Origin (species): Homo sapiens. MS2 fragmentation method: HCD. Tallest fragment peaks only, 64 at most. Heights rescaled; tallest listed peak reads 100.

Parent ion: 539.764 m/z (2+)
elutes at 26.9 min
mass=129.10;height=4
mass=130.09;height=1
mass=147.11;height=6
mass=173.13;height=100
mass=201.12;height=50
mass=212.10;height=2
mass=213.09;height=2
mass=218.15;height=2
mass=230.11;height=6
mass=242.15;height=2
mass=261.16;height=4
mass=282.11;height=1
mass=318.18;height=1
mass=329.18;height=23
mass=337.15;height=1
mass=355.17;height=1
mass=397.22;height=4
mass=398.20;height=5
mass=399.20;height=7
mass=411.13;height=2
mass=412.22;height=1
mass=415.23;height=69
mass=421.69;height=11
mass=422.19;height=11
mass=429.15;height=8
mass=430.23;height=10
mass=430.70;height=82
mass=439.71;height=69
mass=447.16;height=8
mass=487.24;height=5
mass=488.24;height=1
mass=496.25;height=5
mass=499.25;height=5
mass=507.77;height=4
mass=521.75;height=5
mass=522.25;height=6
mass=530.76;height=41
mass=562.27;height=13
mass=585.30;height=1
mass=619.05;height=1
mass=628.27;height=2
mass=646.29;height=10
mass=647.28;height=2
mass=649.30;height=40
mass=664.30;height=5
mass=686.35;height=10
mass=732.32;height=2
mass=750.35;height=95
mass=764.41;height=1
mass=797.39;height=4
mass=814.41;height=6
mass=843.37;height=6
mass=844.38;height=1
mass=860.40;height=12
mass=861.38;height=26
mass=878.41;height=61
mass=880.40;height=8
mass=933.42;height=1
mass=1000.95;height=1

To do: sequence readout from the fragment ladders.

A neutral mass of 1077.513 Da follows from the precursor at m/z 539.764 with charge 2+.

y ladder from the C-terminus, baseline water + proton = 19.018:
y1 147.11: +128.09 = K
y2 261.16: +114.05 = N
y3 318.18: +57.02 = G
y4 415.23: +97.05 = P
y5 562.27: +147.04 = M(+15.99)
y6 649.30: +87.03 = S
y7 750.35: +101.05 = T
y8 878.41: +128.06 = Q
Final y -> MH+: 200.11 = a gap that fits L/I + S, or T + V (order open)

b ions in order from the N-terminus, measured from a proton (1.007):
b2 201.12: +200.11 = a gap that fits L/I + S, or T + V (order open)
b3 329.18: +128.06 = Q
b4 430.23: +101.05 = T
b6 664.30: +234.07 = a gap that fits M(+15.99) + S (order open)

Partial sequence: [200.11 Da]QTSM(ox)PGNK.

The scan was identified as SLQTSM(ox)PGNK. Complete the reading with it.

200.11 Da is SL, whose residues add up to 200.116.
Peptide mass: 1077.512 Da (calculated).

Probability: 0.99
Labelled peaks: 147.11 y1+ +K, 261.16 y2+ +N, 318.18 y3+ +G, 415.23 y4+ +P, 562.27 y5+ +M(ox), 649.30 y6+ +S, 750.35 y7+ +T, 878.41 y8+ +Q, 439.71 y8++, 496.25 y9++ +L, 201.12 b2+ +SL, 329.18 b3+ +Q, 430.23 b4+ +T, 664.30 b6+ +SM(ox), 129.10 y1-H2O+, 130.09 y1-NH3+, 397.22 y4-H2O+, 398.20 y4-NH3+, 585.30 y6-CH4SO+, 686.35 y7-CH4SO+, 814.41 y8-CH4SO+, 860.40 y8-H2O+, 861.38 y8-NH3+, 430.70 y8-H2O++, 487.24 y9-H2O++, 412.22 b4-H2O+, 499.25 b5-H2O+, 646.29 b6-H2O+, 173.13 a2+, 507.77 precursor-CH4SO++, 530.76 precursor-H2O++, 212.10 internal QT-H2O, 230.11 internal QT, 242.15 internal LQ